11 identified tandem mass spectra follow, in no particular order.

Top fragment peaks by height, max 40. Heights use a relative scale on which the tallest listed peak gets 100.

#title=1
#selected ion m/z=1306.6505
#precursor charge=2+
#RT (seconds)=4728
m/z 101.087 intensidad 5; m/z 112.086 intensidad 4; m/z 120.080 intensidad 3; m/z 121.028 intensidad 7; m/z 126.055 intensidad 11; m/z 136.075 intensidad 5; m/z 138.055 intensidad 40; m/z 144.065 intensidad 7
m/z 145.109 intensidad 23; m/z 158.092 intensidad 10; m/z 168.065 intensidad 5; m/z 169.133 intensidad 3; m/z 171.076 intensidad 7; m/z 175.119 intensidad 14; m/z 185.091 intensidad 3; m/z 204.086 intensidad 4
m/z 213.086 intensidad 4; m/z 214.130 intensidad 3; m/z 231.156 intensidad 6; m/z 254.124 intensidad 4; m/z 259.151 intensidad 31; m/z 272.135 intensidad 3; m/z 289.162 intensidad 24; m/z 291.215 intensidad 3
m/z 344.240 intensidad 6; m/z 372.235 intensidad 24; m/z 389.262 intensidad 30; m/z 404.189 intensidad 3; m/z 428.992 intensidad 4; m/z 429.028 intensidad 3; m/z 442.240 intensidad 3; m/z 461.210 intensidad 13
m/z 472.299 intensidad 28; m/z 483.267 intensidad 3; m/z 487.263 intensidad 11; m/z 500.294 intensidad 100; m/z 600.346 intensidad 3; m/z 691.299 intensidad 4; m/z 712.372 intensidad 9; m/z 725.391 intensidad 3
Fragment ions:
- 175.12: y1 +R
- 289.16: y3 +GG
- 404.19: y4 +D
- 461.21: y5 +G
- 691.30: y7 +TE
- 259.15: b1 +[iTRAQ4plex]-N
- 372.24: b2 +L
- 500.29: b3 +Q
- 712.37: b5 +PD
- 158.09: y1-NH3
- 214.13: y2-H2O
- 272.14: y3-NH3
- 483.27: b3-NH3
- 231.16: a1
- 344.24: a2
- 472.30: a3
- 185.09: int(PD-CO)
- 213.09: int(PD)
- 112.09: imm R-NH3
- 136.08: imm Y
- 145.11: intact tag
Best match: [iTRAQ4plex]-NLQPDTSYTVTVVPVYTEGDGGR
Confidence in the match: strong

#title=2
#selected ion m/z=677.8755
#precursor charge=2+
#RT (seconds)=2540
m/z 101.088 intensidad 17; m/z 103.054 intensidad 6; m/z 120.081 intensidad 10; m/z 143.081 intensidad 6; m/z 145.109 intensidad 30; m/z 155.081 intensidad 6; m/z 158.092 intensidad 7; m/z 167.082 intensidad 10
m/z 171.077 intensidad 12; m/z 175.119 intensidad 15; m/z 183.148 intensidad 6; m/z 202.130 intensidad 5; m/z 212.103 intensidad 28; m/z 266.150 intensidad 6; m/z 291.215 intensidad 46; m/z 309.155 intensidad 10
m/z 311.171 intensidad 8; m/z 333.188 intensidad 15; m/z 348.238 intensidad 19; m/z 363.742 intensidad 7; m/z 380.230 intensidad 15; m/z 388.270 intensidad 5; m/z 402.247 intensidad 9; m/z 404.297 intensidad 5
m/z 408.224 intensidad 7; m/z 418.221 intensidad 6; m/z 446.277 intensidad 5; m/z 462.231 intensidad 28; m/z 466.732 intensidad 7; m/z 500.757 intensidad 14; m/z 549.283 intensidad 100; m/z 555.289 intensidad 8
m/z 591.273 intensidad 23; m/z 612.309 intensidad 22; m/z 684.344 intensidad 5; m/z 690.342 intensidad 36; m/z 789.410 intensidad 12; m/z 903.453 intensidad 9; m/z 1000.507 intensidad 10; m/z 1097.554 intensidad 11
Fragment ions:
- 175.12: y1 +R
- 333.19: y3 +SA
- 462.23: y4 +E
- 591.27: y5 +E
- 690.34: y6 +V
- 789.41: y7 +V
- 903.45: y8 +N
- 1000.51: y9 +P
- 500.76: y9(2+)
- 1097.55: y10 +P
- 549.28: y10(2+)
- 158.09: y1-NH3
- 212.10: int(PN)
- 309.16: int(PPN)
- 311.17: int(PNV)
- 408.22: int(PPNV)
- 145.11: intact tag
Best match: [iTRAQ4plex]-LPPNVVEESAR
Confidence in the match: very strong

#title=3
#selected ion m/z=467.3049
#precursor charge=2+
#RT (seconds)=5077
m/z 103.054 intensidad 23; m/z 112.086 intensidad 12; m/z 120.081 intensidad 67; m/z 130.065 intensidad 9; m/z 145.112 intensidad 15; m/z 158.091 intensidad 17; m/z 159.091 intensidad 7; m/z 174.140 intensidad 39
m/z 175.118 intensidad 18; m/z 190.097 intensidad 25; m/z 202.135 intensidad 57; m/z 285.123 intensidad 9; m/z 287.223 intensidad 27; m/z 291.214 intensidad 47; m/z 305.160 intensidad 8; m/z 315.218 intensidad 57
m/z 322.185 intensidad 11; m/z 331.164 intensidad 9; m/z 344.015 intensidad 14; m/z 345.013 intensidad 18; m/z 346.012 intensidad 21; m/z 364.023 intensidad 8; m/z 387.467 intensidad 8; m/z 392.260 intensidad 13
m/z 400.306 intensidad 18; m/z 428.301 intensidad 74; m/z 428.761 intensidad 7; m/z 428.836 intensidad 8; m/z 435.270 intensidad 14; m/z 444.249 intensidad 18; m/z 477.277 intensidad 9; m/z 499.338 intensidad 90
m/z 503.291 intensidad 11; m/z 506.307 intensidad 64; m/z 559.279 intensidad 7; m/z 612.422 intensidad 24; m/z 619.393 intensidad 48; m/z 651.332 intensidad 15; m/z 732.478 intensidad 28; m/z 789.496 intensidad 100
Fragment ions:
- 175.12: y1 +R
- 322.19: y2 +F
- 435.27: y3 +I
- 506.31: y4 +A
- 619.39: y5 +L
- 732.48: y6 +I
- 202.14: b1 +[iTRAQ4plex]-G
- 315.22: b2 +I
- 428.30: b3 +L
- 499.34: b4 +A
- 612.42: b5 +I
- 158.09: y1-NH3
- 305.16: y2-NH3
- 287.22: a2
- 400.31: a3
- 112.09: imm R-NH3
- 120.08: imm F
Best match: [iTRAQ4plex]-GILAIFR
Confidence in the match: very strong

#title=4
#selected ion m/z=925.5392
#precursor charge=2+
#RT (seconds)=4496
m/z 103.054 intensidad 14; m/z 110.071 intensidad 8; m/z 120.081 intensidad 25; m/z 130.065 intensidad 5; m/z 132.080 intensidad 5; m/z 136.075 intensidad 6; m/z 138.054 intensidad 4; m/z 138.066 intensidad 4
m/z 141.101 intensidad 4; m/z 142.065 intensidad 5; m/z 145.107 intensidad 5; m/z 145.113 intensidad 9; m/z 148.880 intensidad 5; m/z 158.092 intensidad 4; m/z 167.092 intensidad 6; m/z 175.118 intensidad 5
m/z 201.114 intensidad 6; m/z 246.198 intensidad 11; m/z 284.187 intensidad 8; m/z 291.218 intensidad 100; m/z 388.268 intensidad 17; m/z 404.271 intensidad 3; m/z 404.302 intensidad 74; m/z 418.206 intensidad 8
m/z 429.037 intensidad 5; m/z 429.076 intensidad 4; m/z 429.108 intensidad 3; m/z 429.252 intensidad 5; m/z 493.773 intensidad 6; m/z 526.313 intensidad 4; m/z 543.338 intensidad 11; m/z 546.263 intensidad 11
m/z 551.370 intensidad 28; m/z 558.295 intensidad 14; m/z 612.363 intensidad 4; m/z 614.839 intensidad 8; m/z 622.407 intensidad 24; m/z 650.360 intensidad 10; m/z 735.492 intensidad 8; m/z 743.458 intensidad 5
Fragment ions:
- 291.22: y1 +K[iTRAQ4plex]
- 404.30: y2 +L
- 551.37: y3 +F
- 622.41: y4 +A
- 735.49: y5 +I
- 543.34: b3 +[iTRAQ4plex]-RIE
- 743.46: b5 +SL
- 429.25: b6(2+) +N
- 493.77: b7(2+) +E
- 558.30: b8(2+) +E
- 614.84: b9(2+) +I
- 650.36: b10(2+) +A
- 526.31: b3-NH3
- 612.36: b4-H2O
- 120.08: imm F
Best match: [iTRAQ4plex]-RIESLNEEIAFLK[iTRAQ4plex]
Confidence in the match: very strong

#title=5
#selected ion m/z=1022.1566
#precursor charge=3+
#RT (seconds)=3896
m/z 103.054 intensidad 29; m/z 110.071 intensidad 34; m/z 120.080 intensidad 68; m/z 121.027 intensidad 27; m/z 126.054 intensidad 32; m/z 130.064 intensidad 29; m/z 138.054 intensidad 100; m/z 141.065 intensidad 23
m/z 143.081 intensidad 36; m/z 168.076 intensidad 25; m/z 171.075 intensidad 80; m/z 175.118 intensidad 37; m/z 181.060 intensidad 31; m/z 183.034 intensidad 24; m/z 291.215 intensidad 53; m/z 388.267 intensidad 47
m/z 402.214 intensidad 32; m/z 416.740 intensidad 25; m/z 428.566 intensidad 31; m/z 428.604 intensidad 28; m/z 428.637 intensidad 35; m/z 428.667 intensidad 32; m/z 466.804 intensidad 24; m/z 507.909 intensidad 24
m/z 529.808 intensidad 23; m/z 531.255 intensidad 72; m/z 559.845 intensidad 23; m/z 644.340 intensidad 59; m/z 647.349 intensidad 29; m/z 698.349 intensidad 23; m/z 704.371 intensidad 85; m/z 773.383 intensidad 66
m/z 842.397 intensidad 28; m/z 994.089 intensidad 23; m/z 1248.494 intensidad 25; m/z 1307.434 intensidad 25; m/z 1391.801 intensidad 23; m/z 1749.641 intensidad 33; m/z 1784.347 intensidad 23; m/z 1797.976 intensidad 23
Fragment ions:
- 175.12: y1 +R
- 647.35: y5
- 704.37: y6 +G
- 402.21: b2 +[iTRAQ4plex]-QE
- 531.26: b3 +E
- 644.34: b4 +L
- 773.38: b5 +E
- 842.40: b6-H2O
- 110.07: imm H
- 120.08: imm F
Best match: [iTRAQ4plex]-QEELESTEVGVQGGAFEGTHMGPFVER
Confidence in the match: strong

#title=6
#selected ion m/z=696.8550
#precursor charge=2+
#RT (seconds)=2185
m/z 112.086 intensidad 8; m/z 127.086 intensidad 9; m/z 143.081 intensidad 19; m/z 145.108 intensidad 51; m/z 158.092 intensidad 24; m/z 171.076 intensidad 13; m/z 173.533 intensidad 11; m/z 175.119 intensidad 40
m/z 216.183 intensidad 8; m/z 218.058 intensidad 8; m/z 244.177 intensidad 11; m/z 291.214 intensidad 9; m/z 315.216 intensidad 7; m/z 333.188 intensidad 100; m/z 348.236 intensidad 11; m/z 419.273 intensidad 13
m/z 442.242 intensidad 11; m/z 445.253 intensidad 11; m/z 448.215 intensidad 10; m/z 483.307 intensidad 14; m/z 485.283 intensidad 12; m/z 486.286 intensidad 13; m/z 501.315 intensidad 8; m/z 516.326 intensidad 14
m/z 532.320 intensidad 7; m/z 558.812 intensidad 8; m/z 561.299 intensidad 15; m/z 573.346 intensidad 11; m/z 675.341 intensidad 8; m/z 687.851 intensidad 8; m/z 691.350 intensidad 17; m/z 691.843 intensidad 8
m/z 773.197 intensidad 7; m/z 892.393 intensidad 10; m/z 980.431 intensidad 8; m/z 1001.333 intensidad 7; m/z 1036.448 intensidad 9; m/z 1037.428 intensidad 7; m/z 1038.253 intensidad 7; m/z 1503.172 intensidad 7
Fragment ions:
- 175.12: y1 +R
- 333.19: y3 +SA
- 448.22: y4 +D
- 561.30: y5 +L
- 675.34: y6 +N
- 892.39: y8 +GC[Carbamidomethyl]
- 1036.45: y10 +GS
- 244.18: b1 +[iTRAQ4plex]-V
- 501.32: b4 +IGS
- 158.09: y1-NH3
- 483.31: b4-H2O
- 216.18: a1
- 687.85: prec-H2O(2+)
- 218.06: int(GC[Carbamidomethyl])
- 112.09: imm R-NH3
- 145.11: intact tag
Best match: [iTRAQ4plex]-VIGSGC[Carbamidomethyl]NLDSAR
Confidence in the match: very strong

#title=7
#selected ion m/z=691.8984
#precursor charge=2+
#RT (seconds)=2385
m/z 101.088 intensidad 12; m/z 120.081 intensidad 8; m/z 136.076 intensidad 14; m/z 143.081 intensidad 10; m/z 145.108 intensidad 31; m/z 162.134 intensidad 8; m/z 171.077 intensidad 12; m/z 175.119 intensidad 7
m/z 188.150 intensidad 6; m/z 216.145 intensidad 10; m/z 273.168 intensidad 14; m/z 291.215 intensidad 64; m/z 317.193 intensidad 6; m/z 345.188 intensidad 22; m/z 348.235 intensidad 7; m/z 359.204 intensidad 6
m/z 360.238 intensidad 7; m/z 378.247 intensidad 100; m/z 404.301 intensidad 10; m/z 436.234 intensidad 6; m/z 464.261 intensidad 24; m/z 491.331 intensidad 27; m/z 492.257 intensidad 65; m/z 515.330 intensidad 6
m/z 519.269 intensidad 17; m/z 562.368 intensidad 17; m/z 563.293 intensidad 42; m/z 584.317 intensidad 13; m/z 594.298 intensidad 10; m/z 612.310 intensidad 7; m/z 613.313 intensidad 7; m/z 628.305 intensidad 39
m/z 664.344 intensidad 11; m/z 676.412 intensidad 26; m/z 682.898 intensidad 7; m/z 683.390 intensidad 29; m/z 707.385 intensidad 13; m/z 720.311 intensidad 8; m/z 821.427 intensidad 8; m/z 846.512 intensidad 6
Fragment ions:
- 291.22: y1 +K[iTRAQ4plex]
- 378.25: y2 +S
- 491.33: y3 +I
- 562.37: y4 +A
- 676.41: y5 +N
- 846.51: y7 +GI
- 273.17: b1 +[iTRAQ4plex]-Q
- 436.23: b2 +Y
- 594.30: b4 +TG
- 707.39: b5 +I
- 821.43: b6 +N
- 360.24: y2-H2O
- 519.27: b3-H2O
- 682.90: prec-H2O(2+)
- 683.39: prec-NH3(2+)
- 136.08: imm Y
- 145.11: intact tag
Best match: [iTRAQ4plex]-QYTGINAISK[iTRAQ4plex]
Confidence in the match: very strong

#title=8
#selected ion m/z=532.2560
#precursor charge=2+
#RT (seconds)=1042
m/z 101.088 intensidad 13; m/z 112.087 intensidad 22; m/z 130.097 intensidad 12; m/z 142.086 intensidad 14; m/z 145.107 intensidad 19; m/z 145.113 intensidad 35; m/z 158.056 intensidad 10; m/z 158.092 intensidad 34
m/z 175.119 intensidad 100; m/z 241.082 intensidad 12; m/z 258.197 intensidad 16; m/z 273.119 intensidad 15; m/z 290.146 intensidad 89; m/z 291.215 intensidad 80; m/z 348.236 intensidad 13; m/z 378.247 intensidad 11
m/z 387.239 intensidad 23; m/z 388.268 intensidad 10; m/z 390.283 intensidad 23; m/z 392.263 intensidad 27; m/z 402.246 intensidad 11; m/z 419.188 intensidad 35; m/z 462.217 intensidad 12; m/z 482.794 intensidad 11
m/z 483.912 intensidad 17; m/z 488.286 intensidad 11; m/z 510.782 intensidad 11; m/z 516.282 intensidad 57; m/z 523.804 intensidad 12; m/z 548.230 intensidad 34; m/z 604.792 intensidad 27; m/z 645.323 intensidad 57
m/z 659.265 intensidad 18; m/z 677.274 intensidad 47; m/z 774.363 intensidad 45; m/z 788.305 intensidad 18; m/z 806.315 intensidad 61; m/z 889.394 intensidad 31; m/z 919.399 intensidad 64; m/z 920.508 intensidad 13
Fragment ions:
- 175.12: y1 +R
- 290.15: y2 +D
- 419.19: y3 +E
- 548.23: y4 +E
- 677.27: y5 +E
- 806.32: y6 +E
- 258.20: b1 +[iTRAQ4plex]-L
- 387.24: b2 +E
- 516.28: b3 +E
- 645.32: b4 +E
- 774.36: b5 +E
- 889.39: b6 +D
- 158.09: y1-NH3
- 273.12: y2-NH3
- 659.27: y5-H2O
- 788.31: y6-H2O
- 488.29: a3
- 112.09: imm R-NH3
Best match: [iTRAQ4plex]-LEEEEDR
Confidence in the match: very strong

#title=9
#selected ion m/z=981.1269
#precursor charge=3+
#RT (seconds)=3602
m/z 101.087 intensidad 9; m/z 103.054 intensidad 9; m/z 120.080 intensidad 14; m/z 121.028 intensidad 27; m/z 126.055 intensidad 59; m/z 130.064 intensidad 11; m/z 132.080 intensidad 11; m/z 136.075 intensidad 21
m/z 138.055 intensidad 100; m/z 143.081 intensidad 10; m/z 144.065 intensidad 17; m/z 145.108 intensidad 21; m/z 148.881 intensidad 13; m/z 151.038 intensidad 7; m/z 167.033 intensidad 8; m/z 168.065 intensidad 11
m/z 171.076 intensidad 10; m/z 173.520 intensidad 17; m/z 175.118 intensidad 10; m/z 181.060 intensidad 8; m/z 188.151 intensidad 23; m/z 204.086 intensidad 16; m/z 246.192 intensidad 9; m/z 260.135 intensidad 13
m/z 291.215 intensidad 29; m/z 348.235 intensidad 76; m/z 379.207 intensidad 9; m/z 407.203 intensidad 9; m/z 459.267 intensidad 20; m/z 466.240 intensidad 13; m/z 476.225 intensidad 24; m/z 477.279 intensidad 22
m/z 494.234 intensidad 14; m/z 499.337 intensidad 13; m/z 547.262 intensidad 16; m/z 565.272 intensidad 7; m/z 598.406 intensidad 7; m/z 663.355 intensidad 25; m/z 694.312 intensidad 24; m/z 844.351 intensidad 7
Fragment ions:
- 291.22: y1 +K[iTRAQ4plex]
- 348.24: y2 +G
- 477.28: y3 +E
- 663.36: y4 +W
- 260.14: b1 +[iTRAQ4plex]-D
- 407.20: b2 +F
- 494.23: b3 +S
- 565.27: b4 +A
- 694.31: b5 +E
- 459.27: y3-H2O
- 476.23: b3-H2O
- 547.26: b4-H2O
- 379.21: a2
- 466.24: a3
- 120.08: imm F
- 136.08: imm Y
- 145.11: intact tag
Best match: [iTRAQ4plex]-DFSAEYEEDGK[iTRAQ4plex]YEGLQEWEGK[iTRAQ4plex]
Confidence in the match: strong

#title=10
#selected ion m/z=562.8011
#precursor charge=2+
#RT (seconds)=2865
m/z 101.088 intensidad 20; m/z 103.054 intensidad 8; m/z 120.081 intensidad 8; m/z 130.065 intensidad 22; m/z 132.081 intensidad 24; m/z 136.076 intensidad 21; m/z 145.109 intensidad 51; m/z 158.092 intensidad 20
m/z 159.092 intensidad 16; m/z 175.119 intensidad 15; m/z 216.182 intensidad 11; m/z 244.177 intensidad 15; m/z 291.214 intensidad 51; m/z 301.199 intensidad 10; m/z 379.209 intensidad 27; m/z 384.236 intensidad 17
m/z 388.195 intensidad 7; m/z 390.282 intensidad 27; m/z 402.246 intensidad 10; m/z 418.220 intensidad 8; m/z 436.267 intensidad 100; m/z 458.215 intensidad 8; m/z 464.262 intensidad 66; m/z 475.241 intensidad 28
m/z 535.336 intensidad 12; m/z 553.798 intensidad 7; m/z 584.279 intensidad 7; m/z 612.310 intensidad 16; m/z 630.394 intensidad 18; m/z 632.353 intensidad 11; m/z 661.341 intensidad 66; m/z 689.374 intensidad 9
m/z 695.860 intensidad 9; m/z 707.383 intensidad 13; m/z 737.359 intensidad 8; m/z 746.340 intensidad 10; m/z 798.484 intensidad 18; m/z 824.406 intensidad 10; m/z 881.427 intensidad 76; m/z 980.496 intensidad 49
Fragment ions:
- 175.12: y1 +R
- 418.22: y3 +WG
- 475.24: y4 +G
- 661.34: y6 +VS
- 824.41: y7 +Y
- 881.43: y8 +G
- 244.18: b1 +[iTRAQ4plex]-V
- 301.20: b2 +G
- 464.26: b3 +Y
- 707.38: b6 +VSG
- 158.09: y1-NH3
- 458.22: y4-NH3
- 632.35: b5-H2O
- 689.37: b6-H2O
- 216.18: a1
- 436.27: a3
- 553.80: prec-H2O(2+)
- 136.08: imm Y
- 159.09: imm W
- 145.11: intact tag
Best match: [iTRAQ4plex]-VGYVSGWGR
Confidence in the match: very strong

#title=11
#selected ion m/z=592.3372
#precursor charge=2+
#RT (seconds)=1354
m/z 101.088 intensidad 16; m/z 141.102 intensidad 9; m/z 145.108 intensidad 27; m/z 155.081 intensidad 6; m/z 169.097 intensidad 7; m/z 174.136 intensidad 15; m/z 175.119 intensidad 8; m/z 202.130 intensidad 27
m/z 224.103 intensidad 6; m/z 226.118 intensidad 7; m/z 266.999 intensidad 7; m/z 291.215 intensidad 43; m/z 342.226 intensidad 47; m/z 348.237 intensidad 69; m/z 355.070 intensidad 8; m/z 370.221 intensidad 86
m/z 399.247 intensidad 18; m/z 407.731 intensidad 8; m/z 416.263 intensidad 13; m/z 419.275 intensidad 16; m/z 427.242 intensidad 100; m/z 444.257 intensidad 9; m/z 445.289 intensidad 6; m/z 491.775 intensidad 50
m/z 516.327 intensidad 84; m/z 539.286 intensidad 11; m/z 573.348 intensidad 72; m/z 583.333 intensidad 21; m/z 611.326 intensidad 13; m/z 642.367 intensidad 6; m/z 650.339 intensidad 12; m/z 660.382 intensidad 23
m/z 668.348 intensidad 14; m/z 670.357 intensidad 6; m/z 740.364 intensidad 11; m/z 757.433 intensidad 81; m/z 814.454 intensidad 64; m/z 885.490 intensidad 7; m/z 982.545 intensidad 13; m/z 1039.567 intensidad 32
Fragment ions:
- 291.22: y1 +K[iTRAQ4plex]
- 348.24: y2 +G
- 419.28: y3 +A
- 516.33: y4 +P
- 573.35: y5 +G
- 660.38: y6 +S
- 757.43: y7 +P
- 814.45: y8 +G
- 407.73: y8(2+)
- 885.49: y9 +A
- 982.55: y10 +P
- 491.78: y10(2+)
- 202.13: b1 +[iTRAQ4plex]-G
- 370.22: b3 +PA
- 427.24: b4 +G
- 611.33: b6 +PS
- 668.35: b7 +G
- 642.37: y6-H2O
- 650.34: b7-H2O
- 174.14: a1
- 342.23: a3
- 399.25: a4
- 583.33: prec-H2O(2+)
- 141.10: int(PA-CO)
- 155.08: int(GP)
- 169.10: int(PA)
- 226.12: int(PAG)
- 145.11: intact tag
Best match: [iTRAQ4plex]-GPAGPSGPAGK[iTRAQ4plex]
Confidence in the match: very strong

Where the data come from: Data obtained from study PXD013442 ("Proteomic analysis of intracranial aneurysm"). Sampled organism(s): Homo sapiens. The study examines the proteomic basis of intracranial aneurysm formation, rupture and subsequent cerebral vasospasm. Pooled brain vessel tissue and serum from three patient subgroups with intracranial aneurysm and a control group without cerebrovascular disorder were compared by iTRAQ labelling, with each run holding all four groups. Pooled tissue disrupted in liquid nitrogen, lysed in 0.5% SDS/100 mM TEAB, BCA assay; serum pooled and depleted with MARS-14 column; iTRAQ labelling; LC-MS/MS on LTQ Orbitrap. Recorded for this sample: material: brain vessel tissue; groups in itraq mix: control and three intracranial aneurysm subgroups (pooled). Cleaved with trypsin. For these measurements the instrument was LTQ Orbitrap and fragmentation was done by HCD.